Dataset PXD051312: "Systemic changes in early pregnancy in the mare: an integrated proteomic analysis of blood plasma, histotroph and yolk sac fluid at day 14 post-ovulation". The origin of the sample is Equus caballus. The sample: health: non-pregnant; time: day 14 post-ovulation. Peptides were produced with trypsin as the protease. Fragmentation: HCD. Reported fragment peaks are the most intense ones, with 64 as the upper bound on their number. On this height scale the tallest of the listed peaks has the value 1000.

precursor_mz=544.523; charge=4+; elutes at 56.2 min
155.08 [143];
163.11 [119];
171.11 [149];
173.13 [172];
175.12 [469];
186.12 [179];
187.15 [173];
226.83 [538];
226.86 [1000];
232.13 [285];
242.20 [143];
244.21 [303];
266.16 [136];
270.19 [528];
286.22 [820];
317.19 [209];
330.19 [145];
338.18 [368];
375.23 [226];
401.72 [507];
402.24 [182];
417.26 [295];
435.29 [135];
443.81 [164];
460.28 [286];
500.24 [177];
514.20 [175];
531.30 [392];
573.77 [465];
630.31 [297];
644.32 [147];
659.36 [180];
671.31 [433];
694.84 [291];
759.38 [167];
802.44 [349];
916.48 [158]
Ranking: {"RLFNQQELFGRN[+0.9840]GFEYR": "very strong"}
PTMs: deamidation on N12
Molecular formula: C98H143N29O28
Observed mass: 2174.063 Da
Explained peaks: 175.12: y(1) | 338.18: y(2) | 671.31: y(5) | 500.24: y(8)++ | 573.77: y(9)++ | 630.31: y(10)++ | 694.84: y(11)++ | 270.19: b(2) | 417.26: b(3) | 531.30: b(4) | 266.16: b(4)++ | 659.36: b(5) | 330.19: b(5)++ | 916.48: b(7) | 242.20: a(2)